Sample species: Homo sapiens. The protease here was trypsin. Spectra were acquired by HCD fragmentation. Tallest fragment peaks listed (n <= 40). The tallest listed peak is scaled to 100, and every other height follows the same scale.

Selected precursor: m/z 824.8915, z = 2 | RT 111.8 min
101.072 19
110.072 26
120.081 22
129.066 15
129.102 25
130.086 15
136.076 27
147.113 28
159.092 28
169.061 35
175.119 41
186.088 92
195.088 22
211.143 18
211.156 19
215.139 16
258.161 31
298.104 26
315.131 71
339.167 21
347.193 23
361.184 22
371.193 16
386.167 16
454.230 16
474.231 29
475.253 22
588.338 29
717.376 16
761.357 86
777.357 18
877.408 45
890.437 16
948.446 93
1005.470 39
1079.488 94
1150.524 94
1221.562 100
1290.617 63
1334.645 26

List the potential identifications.
* GQELAAMAC[+57.0215]ELQAQ[+0.9840]K, probability 98%

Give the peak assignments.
[(101.072, "imm Q"), (129.102, "y_1-H2O"), (130.086, "y_1-NH3"), (147.113, "y_1"), (169.061, "b_2-NH3"), (186.088, "b_2"), (298.104, "b_3-NH3"), (315.131, "b_3"), (347.193, "y_3"), (371.193, "int. QEL"), (475.253, "y_4"), (588.338, "y_5"), (717.376, "y_6"), (877.408, "y_7"), (948.446, "y_8"), (1079.488, "y_9"), (1150.524, "y_10"), (1221.562, "y_11"), (1334.645, "y_12")]